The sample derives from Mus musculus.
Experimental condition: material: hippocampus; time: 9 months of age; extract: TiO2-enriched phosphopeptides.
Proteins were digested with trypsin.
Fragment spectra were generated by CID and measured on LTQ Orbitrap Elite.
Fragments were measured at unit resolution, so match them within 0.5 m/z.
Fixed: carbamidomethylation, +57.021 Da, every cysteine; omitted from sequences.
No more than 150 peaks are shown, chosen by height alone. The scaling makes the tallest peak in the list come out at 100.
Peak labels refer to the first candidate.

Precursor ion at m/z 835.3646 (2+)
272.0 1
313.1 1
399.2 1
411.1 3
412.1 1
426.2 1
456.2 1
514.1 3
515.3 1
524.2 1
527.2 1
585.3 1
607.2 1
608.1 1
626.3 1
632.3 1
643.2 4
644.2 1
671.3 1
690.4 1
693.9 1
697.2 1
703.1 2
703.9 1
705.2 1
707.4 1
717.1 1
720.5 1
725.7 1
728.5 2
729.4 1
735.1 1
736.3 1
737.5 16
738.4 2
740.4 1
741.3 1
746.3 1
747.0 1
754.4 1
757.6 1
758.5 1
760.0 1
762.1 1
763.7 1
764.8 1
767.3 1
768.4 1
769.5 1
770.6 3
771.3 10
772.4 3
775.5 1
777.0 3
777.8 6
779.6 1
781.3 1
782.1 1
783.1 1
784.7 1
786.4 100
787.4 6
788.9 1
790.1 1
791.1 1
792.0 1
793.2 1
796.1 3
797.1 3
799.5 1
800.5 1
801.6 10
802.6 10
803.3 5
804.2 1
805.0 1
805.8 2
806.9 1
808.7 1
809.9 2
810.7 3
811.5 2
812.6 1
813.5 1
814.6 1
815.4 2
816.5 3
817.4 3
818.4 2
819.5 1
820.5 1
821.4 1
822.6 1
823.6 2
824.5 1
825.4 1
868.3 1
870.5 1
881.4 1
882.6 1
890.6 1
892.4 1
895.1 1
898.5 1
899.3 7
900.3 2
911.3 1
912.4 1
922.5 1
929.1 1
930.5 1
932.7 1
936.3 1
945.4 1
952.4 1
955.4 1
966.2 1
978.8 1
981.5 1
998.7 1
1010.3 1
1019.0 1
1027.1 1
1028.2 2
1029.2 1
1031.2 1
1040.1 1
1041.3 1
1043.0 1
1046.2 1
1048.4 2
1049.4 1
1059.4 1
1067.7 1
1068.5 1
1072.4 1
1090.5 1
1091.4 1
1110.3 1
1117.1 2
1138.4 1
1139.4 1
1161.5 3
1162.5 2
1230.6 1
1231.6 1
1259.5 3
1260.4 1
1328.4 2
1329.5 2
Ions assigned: 411.1 = y3+, 899.3 = y7+, 643.2 = b5+, 771.3 = b6+, 1259.5 = b10+, 1161.5 = b10-H3PO4+, 1328.4 = b11-H3PO4+, 786.4 = precursor-H3PO4++, 412.1 = y3+ M+1, 644.2 = b5+ M+1, 772.4 = b6+ M+1, 900.3 = y7+ M+1, 1162.5 = b10-H3PO4+ M+1, 1260.4 = b10+ M+1, 1329.5 = b11-H3PO4+ M+1
Peptide matches: {"RLEDEQPPT(ph)LS(ph)PK": "almost certain"}
Precursor mass error: -0.9 ppm
Intensity explained: 45%
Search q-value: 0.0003
Organism: Mus musculus
Observed mass: 1668.715 Da
Order not fixed by the main ion series: R1-E5, P7-L10, S11-K13